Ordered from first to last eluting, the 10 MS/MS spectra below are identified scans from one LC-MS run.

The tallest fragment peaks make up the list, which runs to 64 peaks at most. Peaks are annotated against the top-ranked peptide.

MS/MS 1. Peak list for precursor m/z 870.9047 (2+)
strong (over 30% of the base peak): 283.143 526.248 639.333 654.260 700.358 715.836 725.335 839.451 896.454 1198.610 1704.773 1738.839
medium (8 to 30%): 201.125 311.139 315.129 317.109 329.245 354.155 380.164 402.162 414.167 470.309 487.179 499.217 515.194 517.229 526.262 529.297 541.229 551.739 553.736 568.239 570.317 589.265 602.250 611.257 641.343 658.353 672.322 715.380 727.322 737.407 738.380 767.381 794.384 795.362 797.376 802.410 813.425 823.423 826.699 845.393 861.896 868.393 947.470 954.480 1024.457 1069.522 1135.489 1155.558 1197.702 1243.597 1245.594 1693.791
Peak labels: 526.248 is y4, 639.333 is y5, 839.451 is y7, 954.480 is y8, 1155.558 is y10, 672.322 is y12(2+), 715.836 is y13(2+), 797.376 is y14(2+), 311.139 is b2, 499.217 is b4, 380.164 is b3-H2O, 568.239 is b5-H2O, 283.143 is a2, 861.896 is precursor-H2O(2+), 317.109 is internal SND
ID: FYSTSSNDTVLYESK [0.99]

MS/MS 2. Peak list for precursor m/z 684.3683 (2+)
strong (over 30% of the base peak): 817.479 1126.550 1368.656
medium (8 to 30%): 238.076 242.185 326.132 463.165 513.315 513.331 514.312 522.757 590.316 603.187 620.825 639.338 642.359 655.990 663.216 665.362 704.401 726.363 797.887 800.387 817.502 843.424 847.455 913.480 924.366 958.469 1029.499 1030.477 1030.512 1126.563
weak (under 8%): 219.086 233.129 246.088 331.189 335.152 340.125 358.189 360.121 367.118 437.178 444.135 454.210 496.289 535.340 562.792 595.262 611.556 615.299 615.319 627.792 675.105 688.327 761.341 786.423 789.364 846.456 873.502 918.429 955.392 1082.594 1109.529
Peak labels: 639.338 is y5, 786.423 is y6, 843.424 is y7, 958.469 is y8, 1029.499 is y9, 1126.550 is y10, 242.185 is b2, 1109.529 is y10-NH3
ID: KIPADGFSLYTR [0.99]

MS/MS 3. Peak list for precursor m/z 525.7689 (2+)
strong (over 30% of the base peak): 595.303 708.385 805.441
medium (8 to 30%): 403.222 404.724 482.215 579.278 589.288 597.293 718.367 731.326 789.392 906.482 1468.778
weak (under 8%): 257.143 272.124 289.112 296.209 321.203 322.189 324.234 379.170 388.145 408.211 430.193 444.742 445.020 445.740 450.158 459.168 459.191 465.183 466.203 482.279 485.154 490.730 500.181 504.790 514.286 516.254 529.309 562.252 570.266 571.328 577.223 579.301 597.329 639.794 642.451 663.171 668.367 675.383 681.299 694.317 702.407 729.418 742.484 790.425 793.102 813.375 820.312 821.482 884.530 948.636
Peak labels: 322.189 is y2, 482.215 is y3, 595.303 is y4, 708.385 is y5, 805.441 is y6, 403.222 is y6(2+), 906.482 is y7, 465.183 is y3-NH3, 444.742 is y7-H2O(2+)
ID: SGTPILC(+57.02)FR [0.90]

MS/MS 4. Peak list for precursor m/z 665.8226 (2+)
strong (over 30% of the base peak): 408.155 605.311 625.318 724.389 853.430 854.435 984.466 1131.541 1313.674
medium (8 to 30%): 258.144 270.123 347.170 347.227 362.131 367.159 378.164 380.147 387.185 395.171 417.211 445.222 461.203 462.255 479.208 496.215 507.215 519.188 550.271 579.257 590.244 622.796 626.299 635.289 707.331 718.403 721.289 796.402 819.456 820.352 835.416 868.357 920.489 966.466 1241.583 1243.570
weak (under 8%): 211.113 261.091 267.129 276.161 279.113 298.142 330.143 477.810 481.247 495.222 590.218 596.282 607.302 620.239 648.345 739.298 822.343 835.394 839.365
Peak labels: 347.227 is y3, 462.255 is y4, 625.318 is y5, 724.389 is y6, 853.430 is y7, 984.466 is y8, 1131.541 is y9, 347.170 is b3, 445.222 is y4-NH3, 607.302 is y5-H2O, 835.416 is y7-H2O, 966.466 is y8-H2O, 1241.583 is y10-H2O, 330.143 is b3-NH3, 590.218 is b5-NH3, 261.091 is internal ME, 378.164 is internal VYD, 380.147 is internal YDT, 408.155 is internal FME, 854.435 is y7+i
ID: AQFMEVYDTVK [0.99]

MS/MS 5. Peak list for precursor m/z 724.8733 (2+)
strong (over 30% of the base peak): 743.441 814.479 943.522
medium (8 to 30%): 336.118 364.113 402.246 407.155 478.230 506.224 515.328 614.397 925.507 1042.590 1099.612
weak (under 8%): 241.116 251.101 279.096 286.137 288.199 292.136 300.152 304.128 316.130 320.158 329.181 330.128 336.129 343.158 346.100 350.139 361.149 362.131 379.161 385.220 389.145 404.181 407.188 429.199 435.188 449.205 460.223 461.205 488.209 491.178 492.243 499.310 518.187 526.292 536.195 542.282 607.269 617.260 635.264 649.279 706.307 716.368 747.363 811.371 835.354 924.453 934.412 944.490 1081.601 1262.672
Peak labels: 288.199 is y2, 402.246 is y3, 515.328 is y4, 614.397 is y5, 743.441 is y6, 814.479 is y7, 943.522 is y8, 1042.590 is y9, 1099.612 is y10, 1262.672 is y11, 350.139 is b3, 407.155 is b4, 506.224 is b5, 635.264 is b6, 706.307 is b7, 835.354 is b8, 934.412 is b9, 385.220 is y3-NH3, 925.507 is y8-H2O, 1081.601 is y10-H2O, 389.145 is b4-H2O, 488.209 is b5-H2O, 617.260 is b6-H2O, 379.161 is a4, 478.230 is a5, 607.269 is a6, 716.368 is precursor-NH3(2+), 251.101 is internal DY-CO, 279.096 is internal DY, 300.152 is internal VEA, 320.158 is internal YGV, 330.128 is internal EAE, 336.118 is internal DYG, 429.199 is internal VEAE, 435.188 is internal DYGV, 449.205 is internal YGVE
ID: ADYGVEAEVINLR [0.99]

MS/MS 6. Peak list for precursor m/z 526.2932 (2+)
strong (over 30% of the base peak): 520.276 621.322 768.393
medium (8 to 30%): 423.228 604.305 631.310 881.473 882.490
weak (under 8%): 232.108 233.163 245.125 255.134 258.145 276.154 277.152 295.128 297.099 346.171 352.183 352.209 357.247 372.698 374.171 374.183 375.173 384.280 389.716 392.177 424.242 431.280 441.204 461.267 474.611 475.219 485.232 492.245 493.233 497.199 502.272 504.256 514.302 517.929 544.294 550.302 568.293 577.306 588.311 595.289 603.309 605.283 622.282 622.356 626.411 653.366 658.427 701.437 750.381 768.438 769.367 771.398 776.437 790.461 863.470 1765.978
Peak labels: 276.154 is y2, 423.228 is y3, 520.276 is y4, 621.322 is y5, 768.393 is y6, 881.473 is y7, 776.437 is b7, 258.145 is y2-H2O, 502.272 is y4-H2O, 603.309 is y5-H2O, 604.305 is y5-NH3, 750.381 is y6-H2O, 863.470 is y7-H2O, 514.302 is b5-H2O, 374.171 is internal PFE, 475.219 is internal TPFE
ID: GILFTPFEK [0.99]

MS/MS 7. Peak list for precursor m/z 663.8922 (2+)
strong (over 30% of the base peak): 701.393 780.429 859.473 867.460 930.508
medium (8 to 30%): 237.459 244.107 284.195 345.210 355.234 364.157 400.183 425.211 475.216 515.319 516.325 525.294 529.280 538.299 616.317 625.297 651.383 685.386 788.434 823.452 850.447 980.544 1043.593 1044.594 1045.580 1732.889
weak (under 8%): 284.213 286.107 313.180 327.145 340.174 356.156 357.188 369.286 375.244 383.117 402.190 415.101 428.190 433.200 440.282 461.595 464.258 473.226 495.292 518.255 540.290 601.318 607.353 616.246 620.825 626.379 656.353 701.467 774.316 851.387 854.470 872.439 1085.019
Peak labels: 345.210 is y3, 515.319 is y5, 701.393 is y6, 788.434 is y7, 859.473 is y8, 930.508 is y9, 1043.593 is y10, 284.195 is b3, 626.379 is b7, 440.282 is y4-H2O, 1044.594 is y10+i
ID: VAILAASWGITPK [0.99]

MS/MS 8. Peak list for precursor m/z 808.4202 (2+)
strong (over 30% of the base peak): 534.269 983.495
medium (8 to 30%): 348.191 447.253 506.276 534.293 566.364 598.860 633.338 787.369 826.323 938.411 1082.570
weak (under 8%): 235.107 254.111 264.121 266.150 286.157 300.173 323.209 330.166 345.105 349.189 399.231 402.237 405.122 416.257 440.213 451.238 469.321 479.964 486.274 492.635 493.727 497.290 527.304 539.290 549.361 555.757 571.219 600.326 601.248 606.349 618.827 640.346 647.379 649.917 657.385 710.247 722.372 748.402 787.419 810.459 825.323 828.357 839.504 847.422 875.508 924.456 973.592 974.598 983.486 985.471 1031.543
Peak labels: 787.369 is y6, 983.495 is y8, 1082.570 is y9, 235.107 is b2, 348.191 is b3, 534.269 is b4, 633.338 is b5, 506.276 is a4
ID: SFLWVPVSQYAYR [0.90]

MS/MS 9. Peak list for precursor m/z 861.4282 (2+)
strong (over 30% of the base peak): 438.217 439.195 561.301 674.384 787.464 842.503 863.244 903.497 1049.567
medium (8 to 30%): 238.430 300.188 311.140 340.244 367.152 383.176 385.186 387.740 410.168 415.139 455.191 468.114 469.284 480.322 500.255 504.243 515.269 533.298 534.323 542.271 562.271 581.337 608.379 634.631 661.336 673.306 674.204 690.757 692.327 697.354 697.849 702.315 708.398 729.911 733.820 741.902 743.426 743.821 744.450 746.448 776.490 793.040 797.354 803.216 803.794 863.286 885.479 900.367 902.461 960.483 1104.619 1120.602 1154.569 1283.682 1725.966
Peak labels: 561.301 is y5, 674.384 is y6, 787.464 is y7, 1049.567 is y9, 1120.602 is y10, 1283.682 is y11, 311.140 is b2, 439.195 is b3, 673.306 is b5, 885.479 is y8-NH3, 697.354 is y12-H2O(2+), 697.849 is y12-NH3(2+), 455.191 is internal YQY
ID: FYQYAFDLLDSALR [0.99]

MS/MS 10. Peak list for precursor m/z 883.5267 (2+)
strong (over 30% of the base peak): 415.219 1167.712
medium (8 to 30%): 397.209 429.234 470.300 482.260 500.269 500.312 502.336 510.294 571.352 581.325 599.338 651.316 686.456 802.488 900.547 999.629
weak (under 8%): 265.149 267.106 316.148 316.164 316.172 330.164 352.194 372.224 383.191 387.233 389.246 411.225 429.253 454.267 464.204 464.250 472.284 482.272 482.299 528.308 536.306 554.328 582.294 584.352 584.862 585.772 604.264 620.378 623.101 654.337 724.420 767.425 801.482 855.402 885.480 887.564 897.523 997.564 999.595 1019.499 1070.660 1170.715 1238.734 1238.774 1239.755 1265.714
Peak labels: 389.246 is y3, 502.336 is y4, 686.456 is y6, 801.482 is y7, 900.547 is y8, 999.629 is y9, 500.312 is y9(2+), 1070.660 is y10, 1167.712 is y11, 584.352 is y11(2+), 1238.734 is y12, 415.219 is b4, 528.308 is b5, 599.338 is b6, 767.425 is b8, 372.224 is y3-NH3, 397.209 is b4-H2O, 510.294 is b5-H2O, 581.325 is b6-H2O, 316.148 is internal VES, 330.164 is internal ESL, 429.234 is internal VESL, 482.260 is internal PAVVD
ID: VVESLAPAVVDAILTIR [0.99]

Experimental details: Source species: Schizosaccharomyces pombe 927. The sample: material: mitochondria; extract: anti-cMyc immunoprecipitate. The digestion used trypsin. MS/MS acquired on timsTOF Pro.